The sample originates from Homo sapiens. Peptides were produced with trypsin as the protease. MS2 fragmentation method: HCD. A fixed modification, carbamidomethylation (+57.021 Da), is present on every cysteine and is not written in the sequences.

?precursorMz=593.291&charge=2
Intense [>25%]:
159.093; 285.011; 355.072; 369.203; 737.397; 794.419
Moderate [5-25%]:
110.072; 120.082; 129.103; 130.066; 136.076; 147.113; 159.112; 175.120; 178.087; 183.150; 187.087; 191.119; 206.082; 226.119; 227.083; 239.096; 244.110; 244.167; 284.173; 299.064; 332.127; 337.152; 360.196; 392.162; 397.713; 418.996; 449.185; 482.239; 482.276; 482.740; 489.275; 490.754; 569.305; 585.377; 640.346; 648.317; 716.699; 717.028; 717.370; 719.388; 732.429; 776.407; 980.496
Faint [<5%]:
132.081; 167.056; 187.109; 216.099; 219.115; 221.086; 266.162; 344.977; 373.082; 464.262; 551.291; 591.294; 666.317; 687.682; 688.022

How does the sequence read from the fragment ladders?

The precursor has m/z 593.291 and charge 2+, which gives a neutral mass of 1184.567 Da.

y ladder from the C-terminus, baseline water + proton = 19.018:
y1 147.113: +128.095 = K
y2 284.173: +137.060 = H
y4 482.276: +198.103 = a gap, perhaps P + T
y5 569.305: +87.029 = S
y6 640.346: +71.041 = A
y7 737.397: +97.051 = P
y8 794.419: +57.022 = G
y9 980.496: +186.077 = W
Between the last y ion and the whole peptide (MH+): 205.08 = Y with the terminal +42.01

b ions read from the N-terminal end; the starting point is a proton (1.007):
b1 206.082: +205.075 = Y with the terminal +42.01
b2 392.162: +186.080 = W
b3 449.185: +57.023 = G

Partial sequence: (ac)-YWGPAS<198.103>HK.

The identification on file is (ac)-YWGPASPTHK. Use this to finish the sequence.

Gap 198.103 -> PT (198.100)
Calculated mass 1184.561 Da; observed 1184.567 Da.

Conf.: 99%
Assigned peaks: 110.072 imm(H), 129.103 y1-H2O, 136.076 imm(Y), 147.113 y1, 159.093 imm(W), 178.087 a1, 206.082 b1, 226.119 int GPA, 244.110 int WG, 266.162 y2-H2O, 284.173 y2, 360.196 y7-H2O++, 369.203 y7++, 392.162 b2, 397.713 y8++, 449.185 b3, 464.262 y4-H2O, 482.239 y9-NH3++, 482.276 y4, 490.754 y9++, 551.291 y5-H2O, 569.305 y5, 591.294 int PASPTH, 640.346 y6, 719.388 y7-H2O, 737.397 y7, 776.407 y8-H2O, 794.419 y8, 980.496 y9